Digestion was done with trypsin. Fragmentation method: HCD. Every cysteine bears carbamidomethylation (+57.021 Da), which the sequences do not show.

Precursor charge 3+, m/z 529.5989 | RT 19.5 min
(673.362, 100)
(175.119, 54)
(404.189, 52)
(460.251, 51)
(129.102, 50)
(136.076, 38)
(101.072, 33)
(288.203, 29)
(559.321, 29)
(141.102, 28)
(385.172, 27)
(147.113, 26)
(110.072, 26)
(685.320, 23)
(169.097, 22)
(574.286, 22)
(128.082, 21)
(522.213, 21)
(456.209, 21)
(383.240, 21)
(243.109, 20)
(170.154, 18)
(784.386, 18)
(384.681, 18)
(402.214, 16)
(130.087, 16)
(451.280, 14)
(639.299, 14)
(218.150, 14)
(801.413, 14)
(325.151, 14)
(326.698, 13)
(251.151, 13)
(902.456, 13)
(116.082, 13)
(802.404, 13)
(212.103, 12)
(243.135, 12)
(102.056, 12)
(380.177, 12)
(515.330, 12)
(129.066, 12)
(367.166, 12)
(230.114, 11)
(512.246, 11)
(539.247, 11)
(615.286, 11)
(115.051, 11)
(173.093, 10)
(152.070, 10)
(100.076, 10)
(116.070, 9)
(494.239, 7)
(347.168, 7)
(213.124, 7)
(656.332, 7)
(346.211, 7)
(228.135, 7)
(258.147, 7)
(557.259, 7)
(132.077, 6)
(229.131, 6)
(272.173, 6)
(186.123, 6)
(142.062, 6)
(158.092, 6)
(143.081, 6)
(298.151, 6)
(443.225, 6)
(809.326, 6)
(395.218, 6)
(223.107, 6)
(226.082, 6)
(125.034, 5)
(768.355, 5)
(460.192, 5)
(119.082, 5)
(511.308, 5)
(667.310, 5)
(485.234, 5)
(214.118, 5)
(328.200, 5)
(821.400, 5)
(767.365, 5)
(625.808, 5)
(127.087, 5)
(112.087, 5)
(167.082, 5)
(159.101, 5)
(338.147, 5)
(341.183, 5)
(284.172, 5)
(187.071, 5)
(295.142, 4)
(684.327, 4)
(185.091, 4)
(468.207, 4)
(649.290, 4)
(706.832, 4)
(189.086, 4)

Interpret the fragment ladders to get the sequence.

The neutral mass is 1585.775 Da for the 3+ precursor at m/z 529.5989.

We read the y series from the C-terminus, starting from water plus a proton (19.018):
y1 147.113: +128.095 = K
y2 218.150: +71.037 = A
y3 346.211: +128.061 = Q
y4 460.251: +114.040 = N
y5 559.321: +99.070 = V
y6 673.362: +114.041 = N
y7 801.413: +128.051 = Q
From the end of the y ladder to the whole peptide (MH+): 785.37 = residues left unassigned

b ladder (N-terminus first), start = proton (1.007):
b2 169.097: +168.090 = a gap, perhaps A + P
b4 341.183: +172.086 = a gap, perhaps A + T
b5 456.209: +115.026 = D
b6 557.259: +101.050 = T
b7 685.320: +128.061 = Q

The complement of y 801.413 lies 101.06 from b 685.320: T

Reading, N- to C-terminus: [168.090][172.086]DTQTQNVNQAK (unresolved stretches are given as masses).

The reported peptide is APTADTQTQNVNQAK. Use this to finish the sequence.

The gap of 168.090 is AP, calculated 168.090.
The gap of 172.086 is TA, calculated 172.085.
Peptide mass: 1585.770 Da (calculated).

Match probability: 99%
Ions assigned: 147.113 = y1 | 218.150 = y2 | 346.211 = y3 | 460.251 = y4 | 559.321 = y5 | 673.362 = y6 | 801.413 = y7 | 169.097 = b2 | 341.183 = b4 | 456.209 = b5 | 557.259 = b6 | 685.320 = b7 | 129.102 = y1-H2O | 130.087 = y1-NH3 | 328.200 = y3-H2O | 443.225 = y4-NH3 | 656.332 = y6-NH3 | 784.386 = y7-NH3 | 615.286 = y11-NH3²⁺ | 539.247 = b6-H2O | 667.310 = b7-H2O | 768.355 = b8-H2O | 141.102 = a2 | 385.172 = int(PTAD) | 101.072 = imm. Q